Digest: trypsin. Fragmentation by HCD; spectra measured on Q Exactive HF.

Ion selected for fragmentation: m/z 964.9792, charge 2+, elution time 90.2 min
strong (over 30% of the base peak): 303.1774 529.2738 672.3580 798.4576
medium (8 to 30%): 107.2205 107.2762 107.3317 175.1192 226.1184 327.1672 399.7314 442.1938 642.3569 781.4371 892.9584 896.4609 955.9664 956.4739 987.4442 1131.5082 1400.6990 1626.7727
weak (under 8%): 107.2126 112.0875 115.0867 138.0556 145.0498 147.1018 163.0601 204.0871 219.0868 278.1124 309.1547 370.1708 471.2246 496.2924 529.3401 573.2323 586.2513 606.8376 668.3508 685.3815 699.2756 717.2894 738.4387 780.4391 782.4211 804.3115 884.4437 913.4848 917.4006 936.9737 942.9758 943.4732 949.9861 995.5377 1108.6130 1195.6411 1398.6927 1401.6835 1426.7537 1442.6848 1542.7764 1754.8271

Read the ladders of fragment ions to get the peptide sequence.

A neutral mass of 1927.944 Da follows from the precursor at m/z 964.9792 with charge 2+.

Reading the y ions from the C-terminus, with water plus a proton (19.018) as the start:
y1 175.1192: +156.1014 = R
y2 303.1774: +128.0582 = Q
y4 529.2738: +226.0964 = tentatively E + P, order unknown
y5 685.3815: +156.1077 = R
y6 798.4576: +113.0761 = L/I
y7 913.4848: +115.0272 = D
Between the last y ion and the whole peptide (MH+): 1015.47 = a gap (residues unknown)

b ions: N-terminus first, starting mass one proton (1.007):
b? 370.1708: +369.1635 = a gap (residues unknown)
b? 471.2246: +101.0538 = T
b? 586.2513: +115.0267 = D
b? 717.2894: +131.0381 = M
b? 804.3115: +87.0221 = S
b? 917.4006: +113.0891 = L/I
b? 1131.5082: +214.1076 = tentatively D + V, order unknown
b? 1400.6990: +269.1908 = tentatively L/I + R, order unknown

Joining the ladders at b 917.4006 and y 913.4848: 99.07 = V

Partial sequence: <gap 369.1635>TDMSLVDLR<gap 226.0964>QR. Any L could be I.

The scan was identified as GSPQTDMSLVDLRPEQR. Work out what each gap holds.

369.1635 = GSPQ (calculated 369.165)
226.0964 = PE (calculated 226.095)
Peptide mass: 1927.942 Da (calculated).

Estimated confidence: 0.99
What each peak is:
m/z 112.0875: immonium R-NH3
m/z 175.1192: y1
m/z 226.1184: int PQ
m/z 303.1774: y2
m/z 309.1547: int PQT-H2O
m/z 327.1672: int PQT
m/z 370.1708: b4
m/z 442.1938: int PQTD
m/z 471.2246: b5
m/z 529.2738: y4
m/z 573.2323: int PQTDM
m/z 586.2513: b6
m/z 606.8376: y10²⁺
m/z 668.3508: y5-NH3
m/z 672.3580: y11²⁺
m/z 685.3815: y5
m/z 699.2756: b7-H2O
m/z 717.2894: b7
m/z 780.4391: y6-H2O
m/z 781.4371: y6-NH3
m/z 798.4576: y6
m/z 804.3115: b8
m/z 884.4437: y15-NH3²⁺
m/z 892.9584: y15²⁺
m/z 896.4609: y7-NH3
m/z 913.4848: y7
m/z 917.4006: b9
m/z 955.9664: precursor-H2O²⁺
m/z 956.4739: precursor-NH3²⁺
m/z 995.5377: y8-NH3
m/z 1108.6130: y9-NH3
m/z 1131.5082: b11
m/z 1195.6411: y10-NH3
m/z 1400.6990: b13
m/z 1542.7764: y13-NH3
m/z 1626.7727: b15
m/z 1754.8271: b16